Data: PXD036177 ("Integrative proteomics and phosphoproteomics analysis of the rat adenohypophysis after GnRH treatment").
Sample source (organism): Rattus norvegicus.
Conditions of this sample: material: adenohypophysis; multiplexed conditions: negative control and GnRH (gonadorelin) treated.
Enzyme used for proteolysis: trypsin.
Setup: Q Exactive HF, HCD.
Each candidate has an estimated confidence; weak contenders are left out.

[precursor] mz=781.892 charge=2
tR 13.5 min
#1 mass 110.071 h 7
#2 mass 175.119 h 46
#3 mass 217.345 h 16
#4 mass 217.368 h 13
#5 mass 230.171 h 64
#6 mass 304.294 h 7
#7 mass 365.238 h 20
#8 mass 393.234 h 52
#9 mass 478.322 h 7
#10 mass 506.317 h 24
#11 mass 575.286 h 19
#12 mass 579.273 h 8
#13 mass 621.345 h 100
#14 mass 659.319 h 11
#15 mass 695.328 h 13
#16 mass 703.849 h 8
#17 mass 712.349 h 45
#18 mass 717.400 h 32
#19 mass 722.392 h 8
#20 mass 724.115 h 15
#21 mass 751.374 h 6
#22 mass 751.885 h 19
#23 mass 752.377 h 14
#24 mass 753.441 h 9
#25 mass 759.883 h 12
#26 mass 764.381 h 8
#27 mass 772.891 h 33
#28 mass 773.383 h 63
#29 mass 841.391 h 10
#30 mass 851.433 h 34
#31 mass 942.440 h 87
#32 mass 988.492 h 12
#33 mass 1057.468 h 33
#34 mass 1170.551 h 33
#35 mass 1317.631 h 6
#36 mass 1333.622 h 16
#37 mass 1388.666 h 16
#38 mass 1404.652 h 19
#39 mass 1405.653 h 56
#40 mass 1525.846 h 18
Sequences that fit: {"(+229.16)-YIDTEHGGSQAR": "99%"}
Mods: a TMT 6/10/11-plex tag on the N-terminus
Chemical formula: C63[13C]4H104N19[15N]O23
Matched intensity: 73%
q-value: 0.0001
Order not fixed by the main ion series: G7-Q10
Matched peaks: 110.071 is imm H, 175.119 is y1, 230.171 is whole tag, 365.238 is a1, 393.234 is b1, 478.322 is a2, 506.317 is b2, 575.286 is y6, 621.345 is b3, 659.319 is b10^2+, 695.328 is y7-NH3, 712.349 is y7, 722.392 is b4, 772.891 is precursor-H2O^2+, 773.383 is precursor-NH3^2+, 841.391 is y8, 851.433 is b5, 942.440 is y9, 988.492 is b6, 1057.468 is y10, 1170.551 is y11, 1317.631 is b10, 1388.666 is b11